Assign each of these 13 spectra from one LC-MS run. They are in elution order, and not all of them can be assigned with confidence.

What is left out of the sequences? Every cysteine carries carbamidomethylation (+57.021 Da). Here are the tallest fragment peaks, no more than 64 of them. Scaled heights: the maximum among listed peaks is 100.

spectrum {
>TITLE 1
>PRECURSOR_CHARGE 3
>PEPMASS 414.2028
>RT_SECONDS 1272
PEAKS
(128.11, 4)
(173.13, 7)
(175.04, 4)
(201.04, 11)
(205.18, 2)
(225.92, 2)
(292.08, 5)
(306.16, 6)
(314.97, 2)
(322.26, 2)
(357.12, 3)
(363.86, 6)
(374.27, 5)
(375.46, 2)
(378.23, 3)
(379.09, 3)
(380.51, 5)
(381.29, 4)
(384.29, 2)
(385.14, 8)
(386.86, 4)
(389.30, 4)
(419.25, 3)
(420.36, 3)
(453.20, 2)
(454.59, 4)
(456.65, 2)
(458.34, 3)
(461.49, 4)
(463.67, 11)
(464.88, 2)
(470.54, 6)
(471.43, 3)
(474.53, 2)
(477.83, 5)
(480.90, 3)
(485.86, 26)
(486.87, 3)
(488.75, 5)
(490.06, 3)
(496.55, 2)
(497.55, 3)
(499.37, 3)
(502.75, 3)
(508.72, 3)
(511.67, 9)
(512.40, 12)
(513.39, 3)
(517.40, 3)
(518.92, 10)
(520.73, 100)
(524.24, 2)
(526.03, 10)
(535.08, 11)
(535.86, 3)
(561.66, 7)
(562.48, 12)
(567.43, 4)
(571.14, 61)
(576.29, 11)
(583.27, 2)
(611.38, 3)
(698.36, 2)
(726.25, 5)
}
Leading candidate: VTNSLDSS[Formyl]PHR (confidence 0.60); else VTNSLDS[Formyl]SPHR (confidence 0.25)
Protein: Ryanodine receptor 2 (Ryr2, E9Q401) | Residues: 4542-4552 | Organism: Mus musculus
Annotated peaks, assuming the first:
173.13: a2
175.04: y1
201.04: b2
463.67: y8^2+
511.67: y9-H2O^2+
520.73: y9^2+
524.24: y4
562.48: y10-H2O^2+
571.14: y10^2+
611.38: y5
726.25: y6

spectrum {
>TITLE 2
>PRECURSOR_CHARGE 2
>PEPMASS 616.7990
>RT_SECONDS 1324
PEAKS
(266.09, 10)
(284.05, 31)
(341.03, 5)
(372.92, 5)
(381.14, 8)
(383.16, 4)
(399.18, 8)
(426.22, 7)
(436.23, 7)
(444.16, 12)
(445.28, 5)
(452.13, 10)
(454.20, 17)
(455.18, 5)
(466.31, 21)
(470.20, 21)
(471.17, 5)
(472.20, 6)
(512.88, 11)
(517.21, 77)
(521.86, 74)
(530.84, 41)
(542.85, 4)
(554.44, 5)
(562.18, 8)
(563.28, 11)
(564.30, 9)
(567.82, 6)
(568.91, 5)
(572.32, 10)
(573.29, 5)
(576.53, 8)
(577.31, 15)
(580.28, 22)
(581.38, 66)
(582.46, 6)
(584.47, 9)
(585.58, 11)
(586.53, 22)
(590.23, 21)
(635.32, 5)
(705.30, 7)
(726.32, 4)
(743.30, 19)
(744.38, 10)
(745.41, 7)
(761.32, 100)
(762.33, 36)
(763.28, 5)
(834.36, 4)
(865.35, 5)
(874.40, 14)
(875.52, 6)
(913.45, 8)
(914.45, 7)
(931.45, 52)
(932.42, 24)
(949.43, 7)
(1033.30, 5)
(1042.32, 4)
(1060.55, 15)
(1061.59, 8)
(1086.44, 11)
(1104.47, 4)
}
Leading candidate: ATEGLYQAN[Deamidated]HK (confidence 0.99)
Mods: deamidation on N9 | Formula: C53H81N15O19 | Protein: Metabotropic glycine receptor (Gpr158, Q8C419) | Residues: 1048-1058 | Organism: Mus musculus | Order taken from the database: none
Annotated peaks:
266.09: y2-H2O
284.05: y2 or b3-H2O
341.03: b4-H2O
399.18: y3
452.13: y4-H2O
454.20: b5-H2O
455.18: b5-H2O isotope
466.31: y8^2+
470.20: y4
471.17: y4 isotope
472.20: b5
521.86: y9-H2O^2+
530.84: y9^2+
572.32: y10-H2O^2+
580.28: y5-H2O
581.38: y10^2+
635.32: b6
743.30: y6-H2O
744.38: y6-H2O isotope
761.32: y6
762.33: y6 isotope
763.28: b7
834.36: b8
874.40: y7
875.52: y7 isotope
913.45: y8-H2O
931.45: y8
932.42: y8 isotope
949.43: b9
1060.55: y9
1061.59: y9 isotope
1086.44: b10

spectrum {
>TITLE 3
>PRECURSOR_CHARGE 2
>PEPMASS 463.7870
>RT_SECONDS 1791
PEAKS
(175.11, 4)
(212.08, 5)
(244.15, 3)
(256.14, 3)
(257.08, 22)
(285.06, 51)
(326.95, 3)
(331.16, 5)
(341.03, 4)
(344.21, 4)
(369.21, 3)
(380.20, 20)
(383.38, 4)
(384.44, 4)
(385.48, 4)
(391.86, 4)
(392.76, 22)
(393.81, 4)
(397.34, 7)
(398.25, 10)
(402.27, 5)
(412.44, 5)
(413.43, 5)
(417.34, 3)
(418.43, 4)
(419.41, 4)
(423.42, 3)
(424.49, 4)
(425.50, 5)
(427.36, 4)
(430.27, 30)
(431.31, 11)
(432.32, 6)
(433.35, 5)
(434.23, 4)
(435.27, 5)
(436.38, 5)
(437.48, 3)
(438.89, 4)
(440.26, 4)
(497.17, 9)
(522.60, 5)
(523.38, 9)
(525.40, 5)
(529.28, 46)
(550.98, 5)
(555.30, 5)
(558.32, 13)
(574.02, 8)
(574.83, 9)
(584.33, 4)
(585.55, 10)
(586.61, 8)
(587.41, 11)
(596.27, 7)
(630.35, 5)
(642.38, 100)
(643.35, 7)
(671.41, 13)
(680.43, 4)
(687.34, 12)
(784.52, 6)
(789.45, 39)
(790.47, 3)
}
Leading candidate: AAILK[Formyl]ASPK (confidence 0.15); else AALLK[Formyl]ASPK (confidence 0.15); else AAILKAS[Formyl]PK (confidence 0.05)
Annotated peaks, assuming the first:
244.15: y2
256.14: b3
331.16: y3
369.21: b4
392.76: y7^2+
402.27: y4
525.40: b5
558.32: y5
596.27: b6
671.41: y6
784.52: y7

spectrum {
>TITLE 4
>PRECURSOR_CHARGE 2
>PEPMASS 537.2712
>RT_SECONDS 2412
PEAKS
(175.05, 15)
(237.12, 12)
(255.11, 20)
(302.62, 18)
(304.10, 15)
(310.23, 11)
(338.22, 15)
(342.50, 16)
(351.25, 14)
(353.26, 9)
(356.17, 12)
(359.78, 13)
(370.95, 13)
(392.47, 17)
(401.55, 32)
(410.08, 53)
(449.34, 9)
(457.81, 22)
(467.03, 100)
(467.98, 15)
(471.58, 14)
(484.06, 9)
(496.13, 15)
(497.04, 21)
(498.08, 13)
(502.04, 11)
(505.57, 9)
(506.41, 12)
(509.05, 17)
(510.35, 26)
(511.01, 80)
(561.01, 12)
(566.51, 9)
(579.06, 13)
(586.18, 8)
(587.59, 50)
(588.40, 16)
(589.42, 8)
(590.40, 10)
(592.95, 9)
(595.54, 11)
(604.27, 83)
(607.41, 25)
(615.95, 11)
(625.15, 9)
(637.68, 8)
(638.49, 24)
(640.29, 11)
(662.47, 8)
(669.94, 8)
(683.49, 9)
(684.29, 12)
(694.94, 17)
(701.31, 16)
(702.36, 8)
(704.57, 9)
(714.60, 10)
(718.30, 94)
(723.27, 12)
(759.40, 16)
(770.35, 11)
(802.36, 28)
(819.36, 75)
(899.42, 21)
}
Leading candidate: [Formyl]-LLTNHYER (confidence 0.90)
Mods: formylation on the N-terminus | Formula: C47H72N14O15 | Order taken from the database: L1-L2, H5-Y6
Annotated peaks:
175.05: y1
237.12: b2-H2O
255.11: b2
302.62: y4^2+
304.10: y2
338.22: b3-H2O
356.17: b3
359.78: y5^2+
410.08: y6^2+
467.03: y7^2+ or y3
604.27: y4
701.31: y5-NH3
702.36: y5-NH3 isotope
718.30: y5
770.35: b6
802.36: y6-NH3
819.36: y6
899.42: b7

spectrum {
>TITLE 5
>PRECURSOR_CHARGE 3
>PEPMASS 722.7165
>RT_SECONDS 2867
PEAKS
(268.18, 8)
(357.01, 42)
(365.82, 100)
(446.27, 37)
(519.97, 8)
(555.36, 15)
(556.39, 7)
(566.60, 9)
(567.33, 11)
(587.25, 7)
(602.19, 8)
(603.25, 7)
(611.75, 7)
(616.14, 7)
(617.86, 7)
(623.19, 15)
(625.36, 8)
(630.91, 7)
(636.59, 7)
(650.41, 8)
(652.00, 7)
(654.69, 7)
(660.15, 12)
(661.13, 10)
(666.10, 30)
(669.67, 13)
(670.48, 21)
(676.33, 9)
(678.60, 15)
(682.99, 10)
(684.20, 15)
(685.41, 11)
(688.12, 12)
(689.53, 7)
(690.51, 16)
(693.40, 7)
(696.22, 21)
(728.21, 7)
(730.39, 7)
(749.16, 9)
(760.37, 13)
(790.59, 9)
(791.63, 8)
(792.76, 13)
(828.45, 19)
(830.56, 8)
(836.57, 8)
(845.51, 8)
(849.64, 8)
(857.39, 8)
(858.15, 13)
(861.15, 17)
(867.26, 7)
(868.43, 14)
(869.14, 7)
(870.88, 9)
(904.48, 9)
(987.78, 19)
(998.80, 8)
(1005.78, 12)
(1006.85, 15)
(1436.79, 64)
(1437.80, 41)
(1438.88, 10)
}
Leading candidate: VAAGHELQPLAIVDQRPSSR + a sodium ion in place of a proton (+21.982 Da) (site open) (confidence 0.90)
Annotated peaks:
365.82: y6^2+
446.27: y4
519.97: b10^2+
555.36: b11^2+
587.25: b6
602.19: y5
611.75: b12^2+
666.10: y18^3+
730.39: y6
790.59: y14^2+
828.45: b8
845.51: y7
861.15: b16^2+
987.78: b19-H2O^2+
998.80: y18^2+
1436.79: b14
1437.80: b14 isotope

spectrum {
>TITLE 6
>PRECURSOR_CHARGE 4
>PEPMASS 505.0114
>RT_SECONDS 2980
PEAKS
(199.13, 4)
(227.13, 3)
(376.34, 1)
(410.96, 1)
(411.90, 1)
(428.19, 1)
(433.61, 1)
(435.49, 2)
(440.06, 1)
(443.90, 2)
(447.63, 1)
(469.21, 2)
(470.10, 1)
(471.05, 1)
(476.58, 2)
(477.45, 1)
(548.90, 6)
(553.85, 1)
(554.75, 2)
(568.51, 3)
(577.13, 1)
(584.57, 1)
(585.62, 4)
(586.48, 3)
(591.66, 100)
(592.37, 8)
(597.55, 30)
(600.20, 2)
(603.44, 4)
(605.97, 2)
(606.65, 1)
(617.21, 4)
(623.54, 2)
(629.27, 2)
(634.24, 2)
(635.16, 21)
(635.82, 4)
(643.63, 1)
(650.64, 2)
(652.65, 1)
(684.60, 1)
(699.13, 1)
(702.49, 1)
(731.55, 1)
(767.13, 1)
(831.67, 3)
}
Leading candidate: LLQEEHCDIFQNLTKK via the M+1 peak (confidence 0.99)
Mods: only the fixed ones | Formula: C88H142N24O28S | Order taken from the database: E4-Q11, N12-K16
Annotated peaks:
199.13: a2
227.13: b2
591.66: y14-H2O^3+ or y14-NH3^3+
597.55: y14^3+
603.44: y5
635.16: y15^3+
831.67: y13^2+

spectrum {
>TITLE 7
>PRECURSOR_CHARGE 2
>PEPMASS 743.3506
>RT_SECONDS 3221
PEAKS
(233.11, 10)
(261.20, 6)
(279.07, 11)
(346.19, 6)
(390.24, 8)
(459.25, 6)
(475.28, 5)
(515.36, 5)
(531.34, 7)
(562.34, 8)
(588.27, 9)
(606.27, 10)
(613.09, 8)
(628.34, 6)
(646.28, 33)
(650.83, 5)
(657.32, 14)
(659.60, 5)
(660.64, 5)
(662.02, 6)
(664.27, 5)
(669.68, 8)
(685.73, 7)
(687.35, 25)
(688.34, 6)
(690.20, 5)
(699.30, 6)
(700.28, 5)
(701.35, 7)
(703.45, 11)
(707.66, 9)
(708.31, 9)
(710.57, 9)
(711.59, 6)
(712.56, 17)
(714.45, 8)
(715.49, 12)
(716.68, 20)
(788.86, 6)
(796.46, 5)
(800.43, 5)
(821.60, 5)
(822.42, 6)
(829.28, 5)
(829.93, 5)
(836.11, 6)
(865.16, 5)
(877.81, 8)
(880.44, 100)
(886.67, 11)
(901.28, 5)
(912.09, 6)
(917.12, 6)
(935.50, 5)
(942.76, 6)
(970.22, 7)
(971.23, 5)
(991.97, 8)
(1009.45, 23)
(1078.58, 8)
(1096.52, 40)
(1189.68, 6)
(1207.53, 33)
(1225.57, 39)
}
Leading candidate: FLESEFSS[Formyl]ENLR (confidence 0.90)
Mods: formylation on S8 | Formula: C65H96N16O24 | Order taken from the database: F6-S7, E9-R12
Annotated peaks:
233.11: a2
261.20: b2
390.24: b3
459.25: b4-H2O
531.34: y4
588.27: b5-H2O
606.27: b5
628.34: y5-H2O
646.28: y5
669.68: y11^2+
822.42: b7-H2O
880.44: y7
1009.45: y8
1078.58: y9-H2O
1096.52: y9
1207.53: y10-H2O
1225.57: y10

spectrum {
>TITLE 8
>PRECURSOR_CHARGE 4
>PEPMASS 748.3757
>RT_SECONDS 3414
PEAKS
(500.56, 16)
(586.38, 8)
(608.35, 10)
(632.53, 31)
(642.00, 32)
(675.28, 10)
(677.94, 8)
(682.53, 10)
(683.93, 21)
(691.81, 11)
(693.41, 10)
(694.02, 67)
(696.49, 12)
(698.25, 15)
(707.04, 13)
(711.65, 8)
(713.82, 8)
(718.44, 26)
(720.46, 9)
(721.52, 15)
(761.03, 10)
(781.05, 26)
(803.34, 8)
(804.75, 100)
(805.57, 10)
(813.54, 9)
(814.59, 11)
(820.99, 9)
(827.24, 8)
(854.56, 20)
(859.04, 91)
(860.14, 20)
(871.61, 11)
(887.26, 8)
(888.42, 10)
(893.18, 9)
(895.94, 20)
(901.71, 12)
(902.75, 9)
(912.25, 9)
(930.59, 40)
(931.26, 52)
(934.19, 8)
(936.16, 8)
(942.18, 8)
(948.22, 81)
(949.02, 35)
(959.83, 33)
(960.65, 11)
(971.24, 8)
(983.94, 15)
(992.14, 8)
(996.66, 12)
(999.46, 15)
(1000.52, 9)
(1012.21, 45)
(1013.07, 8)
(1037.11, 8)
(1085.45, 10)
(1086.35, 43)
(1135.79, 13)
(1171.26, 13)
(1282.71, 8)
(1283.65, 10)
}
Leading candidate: LSSQYAAVFGAPGHALHPGEPALGEVEER via the M+1 peak (confidence 0.85)
Mods: none | Formula: C133H201N37O42 | Protein: Microtubule-associated protein 1A (Map1a, Q9QYR6) | Residues: 950-978 | Organism: Mus musculus | Order taken from the database: V8-F9, P12-H14, A15-H17, P18-E20, P21-L23, G24-R29
Annotated peaks:
500.56: y9^2+
632.53: y18^3+
642.00: y12^2+
675.28: y20^3+
694.02: b14^2+
718.44: y6
720.46: b15-H2O^2+ or b22^3+
721.52: b7
781.05: y23^3+
803.34: b8-NH3
804.75: y24^3+
813.54: y7-H2O
854.56: b17^2+
859.04: y25^3+
901.71: y26^3+
930.59: y27^3+
948.22: y18^2+
959.83: y28^3+
983.94: y19^2+
999.46: y9
1000.52: y9 isotope
1012.21: y20^2+
1282.71: y12

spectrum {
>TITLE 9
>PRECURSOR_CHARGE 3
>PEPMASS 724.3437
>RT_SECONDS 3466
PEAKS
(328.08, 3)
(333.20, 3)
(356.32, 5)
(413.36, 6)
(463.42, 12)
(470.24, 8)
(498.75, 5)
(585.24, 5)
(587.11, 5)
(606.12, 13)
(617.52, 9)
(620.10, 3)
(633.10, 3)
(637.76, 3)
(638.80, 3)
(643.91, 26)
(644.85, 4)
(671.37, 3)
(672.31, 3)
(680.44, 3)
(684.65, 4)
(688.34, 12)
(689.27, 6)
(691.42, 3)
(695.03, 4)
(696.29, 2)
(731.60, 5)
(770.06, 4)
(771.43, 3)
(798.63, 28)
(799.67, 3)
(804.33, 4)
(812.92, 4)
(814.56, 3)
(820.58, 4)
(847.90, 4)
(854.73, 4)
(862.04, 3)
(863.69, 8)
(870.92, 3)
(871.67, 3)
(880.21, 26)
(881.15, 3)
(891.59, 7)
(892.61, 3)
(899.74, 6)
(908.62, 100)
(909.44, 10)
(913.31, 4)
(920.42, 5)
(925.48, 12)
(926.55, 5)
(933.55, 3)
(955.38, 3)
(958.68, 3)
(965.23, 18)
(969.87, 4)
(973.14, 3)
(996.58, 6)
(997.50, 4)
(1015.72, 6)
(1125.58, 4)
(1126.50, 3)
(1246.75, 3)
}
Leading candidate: [Formyl]-TLLGYGYHLEAPDQDHASR (confidence 0.80); else T[Formyl]LLGYGYHLEAPDQDHASR (confidence 0.05)
Annotated peaks, assuming the first:
356.32: b3
413.36: b4
463.42: y8^2+
470.24: y4
606.12: y16^3+
643.91: y17^3+
688.34: y12^2+
770.06: y13^2+
798.63: y14^2+
880.21: y15^2+
908.62: y16^2+
925.48: y8
926.55: y8 isotope
933.55: b8
965.23: y17^2+
996.58: y9
997.50: y9 isotope
1125.58: y10
1246.75: b11

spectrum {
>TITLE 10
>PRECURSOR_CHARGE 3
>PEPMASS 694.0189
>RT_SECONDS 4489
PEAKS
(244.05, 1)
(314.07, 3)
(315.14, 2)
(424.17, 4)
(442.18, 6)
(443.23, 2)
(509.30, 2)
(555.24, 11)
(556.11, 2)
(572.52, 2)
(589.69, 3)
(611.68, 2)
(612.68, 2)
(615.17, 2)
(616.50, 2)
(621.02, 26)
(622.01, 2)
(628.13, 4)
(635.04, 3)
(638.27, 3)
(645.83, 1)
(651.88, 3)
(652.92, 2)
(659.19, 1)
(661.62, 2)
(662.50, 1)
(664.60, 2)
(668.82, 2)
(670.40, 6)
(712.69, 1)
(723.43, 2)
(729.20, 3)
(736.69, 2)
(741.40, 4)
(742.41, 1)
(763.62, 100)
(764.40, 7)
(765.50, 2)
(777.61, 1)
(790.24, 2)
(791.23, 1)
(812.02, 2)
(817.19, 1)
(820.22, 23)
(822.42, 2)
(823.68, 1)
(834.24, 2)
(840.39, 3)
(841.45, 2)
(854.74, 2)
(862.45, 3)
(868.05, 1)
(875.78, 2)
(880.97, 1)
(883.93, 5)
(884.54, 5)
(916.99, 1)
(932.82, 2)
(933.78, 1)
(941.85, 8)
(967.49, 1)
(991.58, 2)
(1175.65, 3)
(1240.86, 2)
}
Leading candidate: [Formyl]-VADQLWVPDTYFLNDKK (confidence 0.85)
Mods: formylation on the N-terminus | Formula: C97H142N22O29 | Order taken from the database: V1-A2, D9-K17
Annotated peaks:
314.07: b3
424.17: b4-H2O
442.18: b4
443.23: b4 isotope
555.24: b5
556.11: b5 isotope
572.52: y9^2+
589.69: y14^3+
621.02: y10^2+
628.13: y15^3+
670.40: y11^2+
741.40: b6
742.41: b6 isotope
763.62: y12^2+
820.22: y13^2+
840.39: b7
841.45: b7 isotope
883.93: y14^2+

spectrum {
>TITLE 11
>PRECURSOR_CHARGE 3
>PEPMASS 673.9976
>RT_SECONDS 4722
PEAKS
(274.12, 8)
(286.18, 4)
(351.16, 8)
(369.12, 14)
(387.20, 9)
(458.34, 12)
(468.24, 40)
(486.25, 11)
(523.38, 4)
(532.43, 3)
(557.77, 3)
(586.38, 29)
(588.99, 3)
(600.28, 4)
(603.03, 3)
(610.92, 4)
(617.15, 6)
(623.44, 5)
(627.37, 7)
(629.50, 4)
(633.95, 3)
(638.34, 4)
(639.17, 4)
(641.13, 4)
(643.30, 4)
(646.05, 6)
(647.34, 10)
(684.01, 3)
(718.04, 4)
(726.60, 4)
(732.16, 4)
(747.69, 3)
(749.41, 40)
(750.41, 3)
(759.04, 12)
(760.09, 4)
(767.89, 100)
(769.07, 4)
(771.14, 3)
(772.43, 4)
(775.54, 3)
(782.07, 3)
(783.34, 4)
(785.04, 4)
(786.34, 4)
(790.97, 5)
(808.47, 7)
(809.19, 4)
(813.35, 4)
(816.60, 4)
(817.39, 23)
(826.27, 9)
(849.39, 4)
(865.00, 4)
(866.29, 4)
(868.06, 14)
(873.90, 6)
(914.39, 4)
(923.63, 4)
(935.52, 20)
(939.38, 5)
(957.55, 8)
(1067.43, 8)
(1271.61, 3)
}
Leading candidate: [Formyl]-EQTVQDDLQWYQALVR (confidence 0.75)
Annotated peaks:
274.12: y2
286.18: b2
369.12: b3-H2O
387.20: b3 or y3
458.34: y4
468.24: b4-H2O or y7^2+
486.25: b4
532.43: y8^2+
586.38: y5
588.99: y9^2+
749.41: y6
750.41: y6 isotope
759.04: y12-H2O^2+
767.89: y12^2+
817.39: y13^2+ or b13^2+
826.27: b7-H2O
868.06: y14^2+
873.90: b14^2+
935.52: y7
939.38: b8-H2O
957.55: b8
1067.43: b9-H2O
1271.61: b10

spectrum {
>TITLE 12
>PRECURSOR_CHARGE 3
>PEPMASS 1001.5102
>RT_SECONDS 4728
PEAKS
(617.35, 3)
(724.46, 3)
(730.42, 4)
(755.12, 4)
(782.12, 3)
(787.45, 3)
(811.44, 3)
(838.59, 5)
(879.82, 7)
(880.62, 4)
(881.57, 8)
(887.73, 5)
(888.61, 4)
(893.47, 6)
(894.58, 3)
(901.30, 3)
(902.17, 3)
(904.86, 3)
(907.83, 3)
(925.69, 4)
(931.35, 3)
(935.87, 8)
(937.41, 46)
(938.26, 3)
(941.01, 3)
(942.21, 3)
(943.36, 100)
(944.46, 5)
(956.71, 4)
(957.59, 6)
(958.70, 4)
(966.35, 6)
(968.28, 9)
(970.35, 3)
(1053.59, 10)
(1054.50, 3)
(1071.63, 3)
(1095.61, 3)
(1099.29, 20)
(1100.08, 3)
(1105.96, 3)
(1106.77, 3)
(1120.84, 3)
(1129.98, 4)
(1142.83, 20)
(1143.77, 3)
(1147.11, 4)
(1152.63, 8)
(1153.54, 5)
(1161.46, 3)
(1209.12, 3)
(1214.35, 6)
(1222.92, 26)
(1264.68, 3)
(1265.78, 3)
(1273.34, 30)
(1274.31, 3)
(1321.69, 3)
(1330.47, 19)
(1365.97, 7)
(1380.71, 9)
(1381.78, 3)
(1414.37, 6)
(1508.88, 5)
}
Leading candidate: SSPANTCSPEVIHLKDIVCYLSLLER via the M+1 peak (confidence 0.99)
Mods: only the fixed ones | Formula: C130H213N35O42S2 | Order taken from the database: S1-A4, P9-L14, S22-R26
Annotated peaks:
617.35: y5
730.42: y6
881.57: y22-NH3^3+ or y22-H2O^3+
893.47: y7
894.58: y7 isotope
925.69: b17^2+
937.41: y24-H2O^3+ or b25-H2O^3+
943.36: y24^3+ or b25^3+
1053.59: y8
1054.50: y8 isotope
1099.29: y18^2+
1142.83: y19^2+
1152.63: y9
1153.54: y9 isotope
1222.92: y20^2+
1265.78: y10
1273.34: y21^2+
1330.47: y22^2+
1380.71: y11
1381.78: y11 isotope
1508.88: y12

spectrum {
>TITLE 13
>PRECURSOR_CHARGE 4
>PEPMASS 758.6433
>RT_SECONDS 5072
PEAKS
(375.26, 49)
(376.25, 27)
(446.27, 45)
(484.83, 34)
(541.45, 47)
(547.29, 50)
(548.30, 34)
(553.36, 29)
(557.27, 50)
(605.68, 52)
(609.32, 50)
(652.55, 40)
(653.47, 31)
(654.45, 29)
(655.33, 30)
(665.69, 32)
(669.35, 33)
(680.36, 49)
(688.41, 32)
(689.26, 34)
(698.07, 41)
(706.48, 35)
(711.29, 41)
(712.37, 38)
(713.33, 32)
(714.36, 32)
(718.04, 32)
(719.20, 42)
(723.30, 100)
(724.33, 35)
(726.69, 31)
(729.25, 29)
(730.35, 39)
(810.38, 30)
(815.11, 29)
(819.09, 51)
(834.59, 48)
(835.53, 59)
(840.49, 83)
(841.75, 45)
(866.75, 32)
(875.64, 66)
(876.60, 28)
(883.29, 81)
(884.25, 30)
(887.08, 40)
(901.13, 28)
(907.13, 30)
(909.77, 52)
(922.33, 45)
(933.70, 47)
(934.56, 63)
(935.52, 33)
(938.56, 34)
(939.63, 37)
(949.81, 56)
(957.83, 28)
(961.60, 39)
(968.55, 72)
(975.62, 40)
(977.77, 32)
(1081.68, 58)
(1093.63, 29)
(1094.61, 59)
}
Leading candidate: ALPGDSSLPTDVQLVTQQVIQCAYDIAK via the M+1 peak (confidence 0.90)
Mods: only the fixed ones | Formula: C132H216N34O45S | Order taken from the database: A1-S6, S7-Q13, V15-V19, D25-K28
Annotated peaks:
446.27: y4
541.45: b6
609.32: y5
680.36: y6
698.07: b14^2+
819.09: y14^2+
840.49: y7
875.64: y15^2+
939.63: b10 or y16^2+
968.55: y8
975.62: b19^2+
1081.68: y9

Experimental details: The study covers Mus musculus and Rattus norvegicus. The sample was digested using trypsin. Low-resolution MS/MS; allow 0.5 m/z on fragment masses.